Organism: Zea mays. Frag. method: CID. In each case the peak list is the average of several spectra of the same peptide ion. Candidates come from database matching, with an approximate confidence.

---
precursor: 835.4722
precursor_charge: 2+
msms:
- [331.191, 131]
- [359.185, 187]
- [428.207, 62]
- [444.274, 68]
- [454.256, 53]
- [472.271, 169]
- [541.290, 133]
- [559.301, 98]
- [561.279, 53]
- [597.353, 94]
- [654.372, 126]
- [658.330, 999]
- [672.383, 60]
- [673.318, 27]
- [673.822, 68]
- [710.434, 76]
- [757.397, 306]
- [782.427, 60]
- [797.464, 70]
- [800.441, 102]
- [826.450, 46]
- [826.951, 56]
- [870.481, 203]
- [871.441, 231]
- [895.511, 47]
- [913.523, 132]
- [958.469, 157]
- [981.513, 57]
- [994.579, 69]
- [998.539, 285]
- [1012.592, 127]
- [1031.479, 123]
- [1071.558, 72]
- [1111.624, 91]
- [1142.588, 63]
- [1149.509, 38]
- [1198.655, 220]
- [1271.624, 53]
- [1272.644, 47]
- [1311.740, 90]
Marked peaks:
y6 658.330
y7 757.397
y9 998.539
y11 1198.655
y8 870.481
b4 359.185
b5 472.271
b6-H2O 541.290
b9 913.523
a4 331.191
b10 1012.592
b7-H2O 654.372
b8 800.441
b6 559.301
y10 1111.624
y12 1311.740
b10-H2O 994.579
a5 444.274
b7 672.383
b8-H2O 782.427
y9-NH3 981.513
parent-NH3^2 826.951
b5-H2O 454.256
y5 561.279
b9-H2O 895.511
parent-H2O^2 826.450
Leading candidate: STGIISIQLVPGDELK
Estimated probability: 0.99
Modifications: none
Monoisotopic mass: 1668.9298 Da
Explained intensity: 77%
Order taken from the database: S1-I4, G12-K16